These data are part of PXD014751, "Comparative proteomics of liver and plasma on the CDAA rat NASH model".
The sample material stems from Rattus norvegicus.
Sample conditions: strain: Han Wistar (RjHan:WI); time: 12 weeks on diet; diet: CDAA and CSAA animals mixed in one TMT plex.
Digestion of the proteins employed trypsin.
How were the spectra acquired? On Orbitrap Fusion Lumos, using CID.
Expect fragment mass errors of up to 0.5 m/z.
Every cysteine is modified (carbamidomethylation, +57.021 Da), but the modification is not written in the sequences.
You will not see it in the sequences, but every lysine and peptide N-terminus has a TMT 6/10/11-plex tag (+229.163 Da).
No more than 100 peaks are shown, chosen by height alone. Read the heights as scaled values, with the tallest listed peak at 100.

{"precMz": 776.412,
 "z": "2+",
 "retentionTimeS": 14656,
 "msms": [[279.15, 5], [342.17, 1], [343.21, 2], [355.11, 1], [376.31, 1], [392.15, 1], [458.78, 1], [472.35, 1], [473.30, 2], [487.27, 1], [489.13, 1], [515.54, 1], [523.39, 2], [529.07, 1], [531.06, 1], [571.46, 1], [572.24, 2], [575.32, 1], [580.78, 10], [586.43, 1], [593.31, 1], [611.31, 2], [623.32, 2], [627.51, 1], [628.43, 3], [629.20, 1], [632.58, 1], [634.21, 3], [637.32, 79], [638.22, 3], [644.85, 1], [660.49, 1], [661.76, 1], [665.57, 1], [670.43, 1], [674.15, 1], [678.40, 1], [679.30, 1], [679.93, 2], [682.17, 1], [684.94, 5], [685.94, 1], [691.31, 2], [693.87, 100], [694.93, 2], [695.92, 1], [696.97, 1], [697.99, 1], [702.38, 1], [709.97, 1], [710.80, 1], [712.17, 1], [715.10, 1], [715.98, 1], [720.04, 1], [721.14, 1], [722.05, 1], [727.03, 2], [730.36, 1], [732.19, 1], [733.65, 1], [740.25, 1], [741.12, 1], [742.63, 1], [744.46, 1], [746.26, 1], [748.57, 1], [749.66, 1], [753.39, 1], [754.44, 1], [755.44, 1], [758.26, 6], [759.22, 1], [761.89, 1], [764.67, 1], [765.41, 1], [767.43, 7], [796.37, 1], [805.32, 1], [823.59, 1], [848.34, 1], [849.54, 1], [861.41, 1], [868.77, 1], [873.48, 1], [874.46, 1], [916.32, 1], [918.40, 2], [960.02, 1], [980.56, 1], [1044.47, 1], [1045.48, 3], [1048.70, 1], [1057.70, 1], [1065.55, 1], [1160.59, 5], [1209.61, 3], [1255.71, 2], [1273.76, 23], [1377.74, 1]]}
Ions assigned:
ion	m/z
y2	279.15
b9++	580.78
b4	634.21
b5	691.31
prec-H2O++	767.43
y8	918.40
b8	1045.48
b9	1160.59
y11	1209.61
b10	1273.76
Plausible peptides:
  IGSFGPQEDLLF, 99%
Elemental formula: C70[13C]4H111N14[15N]O21 | Theoretical neutral mass: 1550.8183 Da | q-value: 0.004 | Organism: Rattus norvegicus | Residues the ladder does not order: G2-F4, P6-E8, L11-F12